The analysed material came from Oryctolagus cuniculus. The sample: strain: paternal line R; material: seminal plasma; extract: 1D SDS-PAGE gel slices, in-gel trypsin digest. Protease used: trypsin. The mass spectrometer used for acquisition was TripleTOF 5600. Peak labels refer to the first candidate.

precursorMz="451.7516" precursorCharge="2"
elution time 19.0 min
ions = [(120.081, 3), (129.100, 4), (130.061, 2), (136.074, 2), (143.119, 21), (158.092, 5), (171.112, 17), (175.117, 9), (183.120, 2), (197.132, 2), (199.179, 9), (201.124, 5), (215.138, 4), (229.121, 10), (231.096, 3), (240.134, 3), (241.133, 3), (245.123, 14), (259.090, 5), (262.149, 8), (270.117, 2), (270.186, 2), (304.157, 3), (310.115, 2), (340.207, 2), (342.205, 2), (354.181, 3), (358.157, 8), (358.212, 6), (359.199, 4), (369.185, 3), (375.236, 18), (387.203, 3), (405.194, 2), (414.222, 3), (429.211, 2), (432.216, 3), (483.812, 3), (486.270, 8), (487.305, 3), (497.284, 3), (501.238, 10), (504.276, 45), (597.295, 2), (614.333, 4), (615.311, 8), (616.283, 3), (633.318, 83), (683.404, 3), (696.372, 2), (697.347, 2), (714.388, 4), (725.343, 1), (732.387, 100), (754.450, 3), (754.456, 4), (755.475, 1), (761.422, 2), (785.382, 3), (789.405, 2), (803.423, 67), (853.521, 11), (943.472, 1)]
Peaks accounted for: [(175.12, "y1"), (262.15, "y2"), (375.24, "y3"), (504.28, "y4"), (633.32, "y5"), (732.39, "y6"), (803.42, "y7"), (171.11, "b2"), (158.09, "y1-NH3"), (245.12, "y2-NH3"), (358.21, "y3-NH3"), (486.27, "y4-H2O"), (615.31, "y5-H2O"), (616.28, "y5-NH3"), (143.12, "a2"), (201.12, "int(LS)"), (231.10, "int(EE-CO)"), (259.09, "int(EE)"), (358.16, "int(VEE)")]
Shortlist:
* VAVEELSR, probability 99%
PTMs: none
Theoretical neutral mass: 901.4869 Da
Matched intensity: 75%
Cleavages seen: 7 of 7
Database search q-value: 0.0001
Precursor neutral mass: 901.489 Da